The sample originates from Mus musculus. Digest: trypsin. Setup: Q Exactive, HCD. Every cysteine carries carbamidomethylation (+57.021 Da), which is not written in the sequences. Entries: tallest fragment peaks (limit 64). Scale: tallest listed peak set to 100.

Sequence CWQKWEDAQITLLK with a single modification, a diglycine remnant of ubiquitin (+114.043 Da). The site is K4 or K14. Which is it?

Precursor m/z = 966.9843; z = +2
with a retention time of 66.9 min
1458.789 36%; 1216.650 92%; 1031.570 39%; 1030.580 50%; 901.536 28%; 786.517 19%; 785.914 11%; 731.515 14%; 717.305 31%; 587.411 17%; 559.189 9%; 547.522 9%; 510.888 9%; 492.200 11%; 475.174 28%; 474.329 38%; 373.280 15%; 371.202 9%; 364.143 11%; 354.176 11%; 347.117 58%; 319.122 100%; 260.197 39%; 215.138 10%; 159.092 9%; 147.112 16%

Supporting ion data: y2 at 260.197, y9 at 1030.580 and y10 at 1216.650. Fit: K4, not K14. The modification is placed on K4, which gives CWQK(+114.04)WEDAQITLLK.

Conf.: firm, 99%
What each peak is: 319.122 [a2] | 1216.650 [y10] | 347.117 [b2] | 1030.580 [y9] | 260.197 [y2] | 474.329 [y4] | 1458.789 [y11] | 717.305 [b4] | 475.174 [b3] | 901.536 [y8] | 587.411 [y5] | 147.112 [y1] | 373.280 [y3] | 215.138 [internal IT] | 371.202 [internal QK(+114.04)] | 159.092 [W immonium]